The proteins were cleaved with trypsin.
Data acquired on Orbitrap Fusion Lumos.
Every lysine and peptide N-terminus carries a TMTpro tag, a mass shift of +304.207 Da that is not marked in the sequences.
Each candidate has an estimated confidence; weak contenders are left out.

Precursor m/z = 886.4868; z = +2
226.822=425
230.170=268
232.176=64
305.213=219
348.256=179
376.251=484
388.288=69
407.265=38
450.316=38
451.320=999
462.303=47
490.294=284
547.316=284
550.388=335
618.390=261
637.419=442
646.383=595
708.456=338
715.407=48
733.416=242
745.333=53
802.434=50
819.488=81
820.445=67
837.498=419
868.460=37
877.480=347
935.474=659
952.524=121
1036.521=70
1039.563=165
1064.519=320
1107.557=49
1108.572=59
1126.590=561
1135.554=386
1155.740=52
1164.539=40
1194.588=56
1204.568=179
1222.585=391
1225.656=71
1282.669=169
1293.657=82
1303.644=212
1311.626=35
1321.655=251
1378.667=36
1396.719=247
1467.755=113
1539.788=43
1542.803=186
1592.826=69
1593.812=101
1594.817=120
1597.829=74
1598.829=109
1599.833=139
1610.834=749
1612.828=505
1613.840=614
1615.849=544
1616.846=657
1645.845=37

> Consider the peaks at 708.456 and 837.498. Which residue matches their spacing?
Peak-to-peak difference 129.042; matches glutamate (E), residue mass 129.043.

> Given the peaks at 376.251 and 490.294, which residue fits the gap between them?
Difference 114.043, in line with asparagine (N) (residue mass 114.043).

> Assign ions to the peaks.
305.213 -> tag ion; 348.256 -> a(1); 376.251 -> b(1); 451.320 -> y(1); 462.303 -> a(2); 490.294 -> b(2); 547.316 -> b(3); 550.388 -> y(2); 618.390 -> a(4); 637.419 -> y(3); 646.383 -> b(4); 708.456 -> y(4); 715.407 -> b(5)-18; 733.416 -> b(5); 802.434 -> b(6)-18; 819.488 -> y(5)-18; 820.445 -> b(6); 837.498 -> y(5); 877.480 -> parent-18^2+; 935.474 -> b(7); 952.524 -> y(6); 1036.521 -> a(8); 1039.563 -> y(7); 1064.519 -> b(8); 1107.557 -> a(9); 1108.572 -> y(8)-18; 1126.590 -> y(8); 1135.554 -> b(9); 1194.588 -> a(10); 1204.568 -> b(10)-18; 1222.585 -> b(10); 1225.656 -> y(9); 1282.669 -> y(10); 1293.657 -> a(11); 1303.644 -> b(11)-18; 1321.655 -> b(11); 1396.719 -> y(11)

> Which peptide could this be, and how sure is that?
ANGVSSDEASVK
Conf.: firm, 99%

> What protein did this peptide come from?
Chalcone isomerase domain-containing protein (Bd1761, Q6MM80), residues 144 to 155.